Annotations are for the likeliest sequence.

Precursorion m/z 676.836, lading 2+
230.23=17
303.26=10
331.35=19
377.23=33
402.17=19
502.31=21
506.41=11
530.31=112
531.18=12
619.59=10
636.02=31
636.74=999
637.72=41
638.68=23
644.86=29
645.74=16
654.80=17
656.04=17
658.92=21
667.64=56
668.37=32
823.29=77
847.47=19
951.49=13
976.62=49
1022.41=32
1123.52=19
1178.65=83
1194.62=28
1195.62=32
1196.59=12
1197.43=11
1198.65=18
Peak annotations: 377.23 is y3 +SDR | 823.29 is y7 | 1022.41 is y9 +AQ | 530.31 is b3 +(tmt)-TAQ | 847.47 is b6 +PGY | 976.62 is b7 +E | 1178.65 is b9 +SD | 502.31 is a3 | 531.18 is b3+i
Candidate: (tmt)-TAQPGYESDR
Certainty: 99%
PTMs: a TMT 6/10/11-plex tag on the N-terminus | Matched intensity: 23% | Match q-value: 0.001 | Protein: Dipeptidyl-peptidase 4 (PAPYR_119, A0ABQ8UZB7) | Species: Paratrimastix pyriformis | Precursor neutral mass: 1351.657 Da | Residues the ladder does not order: A2-Q3, P4-Y6, S8-D9

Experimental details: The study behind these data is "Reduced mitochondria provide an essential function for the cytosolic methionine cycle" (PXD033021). The sample was sourced from Paratrimastix pyriformis. Sample details: material: cells; tmt channels: differential centrifugation subcellular fractions (LOPIT). Enzyme: trypsin. Fragmentation: CID; instrument: Orbitrap Fusion. Expect fragment mass errors of up to 0.5 m/z.